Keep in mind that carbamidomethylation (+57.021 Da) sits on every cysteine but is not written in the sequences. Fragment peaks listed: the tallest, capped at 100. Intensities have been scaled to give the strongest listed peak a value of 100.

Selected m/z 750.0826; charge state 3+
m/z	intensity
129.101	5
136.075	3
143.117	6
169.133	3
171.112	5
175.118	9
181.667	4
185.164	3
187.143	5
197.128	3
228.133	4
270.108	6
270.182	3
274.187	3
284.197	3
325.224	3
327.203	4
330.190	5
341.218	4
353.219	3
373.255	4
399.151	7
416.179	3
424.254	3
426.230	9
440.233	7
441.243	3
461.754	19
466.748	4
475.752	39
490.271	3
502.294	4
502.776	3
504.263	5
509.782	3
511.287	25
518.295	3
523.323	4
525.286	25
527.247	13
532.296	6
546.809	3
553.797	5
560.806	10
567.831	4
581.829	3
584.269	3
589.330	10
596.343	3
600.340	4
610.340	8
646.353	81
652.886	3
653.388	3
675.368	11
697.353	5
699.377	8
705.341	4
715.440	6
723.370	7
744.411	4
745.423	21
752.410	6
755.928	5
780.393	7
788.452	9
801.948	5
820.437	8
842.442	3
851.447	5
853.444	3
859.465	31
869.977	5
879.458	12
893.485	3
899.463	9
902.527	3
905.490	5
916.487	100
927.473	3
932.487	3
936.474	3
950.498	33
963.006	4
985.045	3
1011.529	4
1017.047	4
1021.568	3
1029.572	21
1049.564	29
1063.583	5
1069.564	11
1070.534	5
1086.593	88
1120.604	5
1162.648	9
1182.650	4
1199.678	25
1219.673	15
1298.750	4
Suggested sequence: PGDEKPVGVAVLGLGNVGSEVVR
Probability correct: 0.99
Modified residues: none | Monoisotopic mass: 2247.2223 Da | Matched intensity: 74% | Bond coverage: 18 of 22 | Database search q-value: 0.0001 | Source protein: Homoserine dehydrogenase (hom, P9WPX1) | Residues: 2-24 | Protein's organism: Mycobacterium tuberculosis
Assigned peaks: y1 (175.118) | y2 (274.187) | y3 (373.255) | y5 (589.330) | y6 (646.353) | y7 (745.423) | y8 (859.465) | y9 (916.487) | y10 (1029.572) | y11 (1086.593) | y12 (1199.678) | y12^2 (600.340) | y13 (1298.750) | b3 (270.108) | b4 (399.151) | b5 (527.247) | b7 (723.370) | b8 (780.393) | b9 (879.458) | b9^2 (440.233) | b10 (950.498) | b10^2 (475.752) | b11 (1049.564) | b11^2 (525.286) | b12 (1162.648) | b12^2 (581.829) | b13 (1219.673) | b13^2 (610.340) | b16^2 (752.410) | b17^2 (801.948) | y8-17 (842.442) | y9-17 (899.463) | y11-17 (1069.564) | y12-17 (1182.650) | b10-18 (932.487) | b10-18^2 (466.748) | a11 (1021.568) | p-17^3 (744.411) | internal VA-28 (143.117) | internal PV-28 (169.133) | internal VA (171.112) | internal PV (197.128) | internal GVA (228.133) | internal VAV (270.182) | internal AVL (284.197) | internal KPV (325.224) | internal VGVA (327.203) | internal AVLG (341.218) | internal PVGV (353.219) | internal PVGVA (424.254) | internal PVGVAV (523.323)

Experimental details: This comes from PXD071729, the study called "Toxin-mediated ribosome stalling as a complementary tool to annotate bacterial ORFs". Species sampled: Mycobacterium tuberculosis H37Rv. Digestion was done with trypsin. Measured on Orbitrap Eclipse.